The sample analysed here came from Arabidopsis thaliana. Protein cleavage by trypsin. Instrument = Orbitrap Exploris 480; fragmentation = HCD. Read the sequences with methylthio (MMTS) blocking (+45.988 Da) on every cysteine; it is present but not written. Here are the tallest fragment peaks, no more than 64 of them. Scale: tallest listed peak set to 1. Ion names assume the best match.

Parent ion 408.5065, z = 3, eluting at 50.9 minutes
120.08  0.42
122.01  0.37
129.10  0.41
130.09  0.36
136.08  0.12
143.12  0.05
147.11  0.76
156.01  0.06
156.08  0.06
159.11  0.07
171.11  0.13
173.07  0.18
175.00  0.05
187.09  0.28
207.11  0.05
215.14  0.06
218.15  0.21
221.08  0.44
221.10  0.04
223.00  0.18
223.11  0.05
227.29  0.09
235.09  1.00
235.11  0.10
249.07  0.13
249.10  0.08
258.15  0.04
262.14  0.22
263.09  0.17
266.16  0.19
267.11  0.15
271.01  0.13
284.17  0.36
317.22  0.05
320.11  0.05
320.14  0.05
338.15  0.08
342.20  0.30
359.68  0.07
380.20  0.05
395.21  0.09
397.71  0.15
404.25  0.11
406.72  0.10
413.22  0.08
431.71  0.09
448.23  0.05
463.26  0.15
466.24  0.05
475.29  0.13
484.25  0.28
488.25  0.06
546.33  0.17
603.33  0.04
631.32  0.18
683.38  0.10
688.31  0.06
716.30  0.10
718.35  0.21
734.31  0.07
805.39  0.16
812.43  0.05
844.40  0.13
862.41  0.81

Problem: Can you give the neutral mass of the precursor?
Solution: 1222.498 Da, found by subtracting 1.00728 from the m/z and multiplying the difference by 3.

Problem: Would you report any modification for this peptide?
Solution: No reportable modification.

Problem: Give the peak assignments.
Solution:
| m/z | ion |
|---|---|
| 147.11 | y1 |
| 218.15 | y2 |
| 317.22 | y3 |
| 159.11 | y3 2+ |
| 404.25 | y4 |
| 475.29 | y5 |
| 546.33 | y6 |
| 683.38 | y7 |
| 342.20 | y7 2+ |
| 812.43 | y8 |
| 406.72 | y8 2+ |
| 463.26 | y9 2+ |
| 129.10 | y1-H2O |
| 130.09 | y1-NH3 |
| 397.71 | y8-H2O 2+ |
| 122.01 | a1 |
| 271.01 | a2 |
| 258.15 | ASV internal |
| 320.14 | EHA-H2O internal |
| 338.15 | EHA internal |
| 380.20 | LEH internal |

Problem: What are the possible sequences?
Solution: CCLEHAASVAK
Certainty: 99%

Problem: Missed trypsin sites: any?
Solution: No missed cleavages.